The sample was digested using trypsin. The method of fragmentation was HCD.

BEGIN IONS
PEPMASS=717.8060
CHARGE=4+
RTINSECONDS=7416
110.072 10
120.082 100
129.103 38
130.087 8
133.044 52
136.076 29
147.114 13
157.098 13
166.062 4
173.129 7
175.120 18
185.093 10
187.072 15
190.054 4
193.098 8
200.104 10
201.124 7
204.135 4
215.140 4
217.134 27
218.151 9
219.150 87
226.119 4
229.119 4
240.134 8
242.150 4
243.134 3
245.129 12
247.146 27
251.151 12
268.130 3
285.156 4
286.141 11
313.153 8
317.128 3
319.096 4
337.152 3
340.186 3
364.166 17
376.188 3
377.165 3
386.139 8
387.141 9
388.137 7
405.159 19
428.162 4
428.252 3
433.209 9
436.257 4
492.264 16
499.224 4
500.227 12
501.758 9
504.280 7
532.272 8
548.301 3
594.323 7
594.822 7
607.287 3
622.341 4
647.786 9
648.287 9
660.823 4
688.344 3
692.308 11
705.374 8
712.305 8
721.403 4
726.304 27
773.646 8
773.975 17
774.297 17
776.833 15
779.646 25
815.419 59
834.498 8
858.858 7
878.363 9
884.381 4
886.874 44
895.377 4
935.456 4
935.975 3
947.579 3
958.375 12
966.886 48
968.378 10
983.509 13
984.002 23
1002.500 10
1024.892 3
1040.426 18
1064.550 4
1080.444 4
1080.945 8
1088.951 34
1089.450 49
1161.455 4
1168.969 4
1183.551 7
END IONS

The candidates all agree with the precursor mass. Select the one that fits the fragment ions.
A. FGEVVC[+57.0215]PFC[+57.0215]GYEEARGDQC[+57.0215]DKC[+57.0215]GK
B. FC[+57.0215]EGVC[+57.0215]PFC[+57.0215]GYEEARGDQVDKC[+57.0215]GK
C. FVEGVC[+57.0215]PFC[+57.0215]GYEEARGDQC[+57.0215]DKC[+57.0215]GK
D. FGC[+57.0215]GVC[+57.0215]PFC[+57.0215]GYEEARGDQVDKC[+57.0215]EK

Final answer: C, FVEGVC[+57.0215]PFC[+57.0215]GYEEARGDQC[+57.0215]DKC[+57.0215]GK. Count of matched b and y ions: 19 for A, 5 for B, 21 for C and 1 for D.

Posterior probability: 99%
Assigned peaks:
imm(F) 120.082
a2 219.150
imm(C(cam)) 133.044
y18++ iso1 1089.450
y16++ 966.886
y15++ 886.874
y1-H2O 129.103
y18++ 1088.951
imm(Y) 136.076
PF-CO internal 217.134
b2 247.146
y18+++ 726.304
y19+++ 779.646
C[+57.0215]PF internal 405.159
y17++ 1040.426
y3 364.166
y4 492.264
y13++ 776.833
EG internal 187.072
GV internal 157.098
y1 147.114
y16-NH3++ 958.375
PF internal 245.129
VEG internal 286.141
b6 692.308
y7-NH3 878.363
b4 433.209
y11++ iso1 648.287
y11++ 647.786
y12++ 712.305
b5 532.272
y18-NH3++ iso1 1080.945
y1-NH3 130.087
a5 504.280
VE-CO internal 201.124
y18-NH3++ 1080.444
y2 204.135
y19++ 1168.969
y7 895.377
VE internal 229.119
y5 607.287
GVC[+57.0215] internal 317.128
b3 376.188
VEG-H2O internal 268.130